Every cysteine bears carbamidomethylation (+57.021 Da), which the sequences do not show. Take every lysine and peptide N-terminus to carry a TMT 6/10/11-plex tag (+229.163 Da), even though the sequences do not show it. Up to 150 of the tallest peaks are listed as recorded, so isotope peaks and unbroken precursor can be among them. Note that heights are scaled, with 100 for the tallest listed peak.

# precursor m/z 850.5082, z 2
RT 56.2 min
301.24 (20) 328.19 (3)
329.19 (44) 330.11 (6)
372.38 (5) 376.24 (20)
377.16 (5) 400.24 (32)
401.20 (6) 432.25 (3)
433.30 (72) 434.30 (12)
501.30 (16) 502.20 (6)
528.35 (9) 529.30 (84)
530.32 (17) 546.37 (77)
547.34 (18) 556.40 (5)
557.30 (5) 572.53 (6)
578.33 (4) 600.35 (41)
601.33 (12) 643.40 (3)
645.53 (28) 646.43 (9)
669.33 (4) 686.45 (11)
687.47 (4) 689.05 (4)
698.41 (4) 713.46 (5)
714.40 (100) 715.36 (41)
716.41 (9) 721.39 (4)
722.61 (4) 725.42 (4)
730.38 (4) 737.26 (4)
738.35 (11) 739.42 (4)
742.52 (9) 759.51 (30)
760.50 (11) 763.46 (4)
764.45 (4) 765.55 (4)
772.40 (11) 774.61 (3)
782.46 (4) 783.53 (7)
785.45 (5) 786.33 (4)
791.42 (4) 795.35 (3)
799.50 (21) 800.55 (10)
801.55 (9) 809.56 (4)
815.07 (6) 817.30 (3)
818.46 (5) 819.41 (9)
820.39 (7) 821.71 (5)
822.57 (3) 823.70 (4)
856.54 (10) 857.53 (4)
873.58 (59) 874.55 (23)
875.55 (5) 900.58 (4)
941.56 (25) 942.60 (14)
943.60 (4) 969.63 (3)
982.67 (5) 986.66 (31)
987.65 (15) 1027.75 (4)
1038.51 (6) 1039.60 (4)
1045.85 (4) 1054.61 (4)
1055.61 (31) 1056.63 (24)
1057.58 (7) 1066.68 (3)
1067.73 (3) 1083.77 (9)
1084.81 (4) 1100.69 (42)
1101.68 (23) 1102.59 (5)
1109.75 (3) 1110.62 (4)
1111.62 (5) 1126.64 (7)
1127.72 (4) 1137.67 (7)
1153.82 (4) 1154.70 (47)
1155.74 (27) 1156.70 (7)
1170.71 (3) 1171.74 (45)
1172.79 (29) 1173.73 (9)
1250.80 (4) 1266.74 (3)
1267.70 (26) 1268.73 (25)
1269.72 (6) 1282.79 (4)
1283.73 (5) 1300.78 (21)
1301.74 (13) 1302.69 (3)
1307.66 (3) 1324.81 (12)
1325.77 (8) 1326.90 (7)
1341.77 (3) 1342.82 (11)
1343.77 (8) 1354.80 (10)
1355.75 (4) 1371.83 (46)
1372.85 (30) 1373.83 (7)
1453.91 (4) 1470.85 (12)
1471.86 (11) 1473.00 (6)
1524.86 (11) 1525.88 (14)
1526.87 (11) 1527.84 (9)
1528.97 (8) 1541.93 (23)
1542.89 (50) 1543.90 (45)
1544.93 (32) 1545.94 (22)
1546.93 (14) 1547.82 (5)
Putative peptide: VAEANINNVLGK 0.99
Calculated monoisotopic mass: 1699.0034 Da
Share of listed intensity explained: 69%
Bond coverage: 11 of 11
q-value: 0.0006
Organism: Pelagomonas calceolata
Fragment matches:
376.24	y1+
433.30	y2+
546.37	y3+
645.53	y4+
759.51	y5+
873.58	y6+
986.66	y7+
1100.69	y8+
1171.74	y9+
1300.78	y10+
1371.83	y11+
329.19	b1+
400.24	b2+
529.30	b3+
600.35	b4+
714.40	b5+
941.56	b7+
1055.61	b8+
1154.70	b9+
1267.70	b10+
1324.81	b11+
528.35	y3-H2O+
742.52	y5-NH3+
856.54	y6-NH3+
969.63	y7-NH3+
1282.79	y10-H2O+
1283.73	y10-NH3+
1354.80	y11-NH3+
809.56	b6-H2O+
1038.51	b8-NH3+
1137.67	b9-NH3+
1250.80	b10-NH3+
1307.66	b11-NH3+
301.24	a1+
372.38	a2+
501.30	a3+
799.50	a6+
1126.64	a9+
686.45	a5+ or y11++
377.16	y1+ isotope
401.20	b2+ isotope
434.30	y2+ isotope
530.32	b3+ isotope
547.34	y3+ isotope
601.33	b4+ isotope
646.43	y4+ isotope
715.36	b5+ isotope
760.50	y5+ isotope
857.53	y6-NH3+ isotope
874.55	y6+ isotope
942.60	b7+ isotope
987.65	y7+ isotope
1039.60	b8-NH3+ isotope
1056.63	b8+ isotope
1101.68	y8+ isotope
1155.74	b9+ isotope
1172.79	y9+ isotope
1268.73	b10+ isotope
1301.74	y10+ isotope
1325.77	b11+ isotope
1355.75	y11-NH3+ isotope
1372.85	y11+ isotope

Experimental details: The sample was taken from Pelagomonas calceolata. Cell pellets lysed, proteins reduced, alkylated, trypsin digested, C18 desalted, TMT10plex labelled with pooled reference channels, five sets fractionated by high-pH C18 and analysed on an LTQ Orbitrap Velos. Conditions of this sample: strain: CCMP1756; material: cells; medium: Aquil synthetic seawater; mixed conditions: iron replete, deplete and resupply at high and low light, day and night, plus pooled reference; fraction: 4. The protease here was trypsin. The instrument in this experiment was LTQ Orbitrap Velos; ions were fragmented by CID. MS2 resolution: low (0.5 m/z tolerance).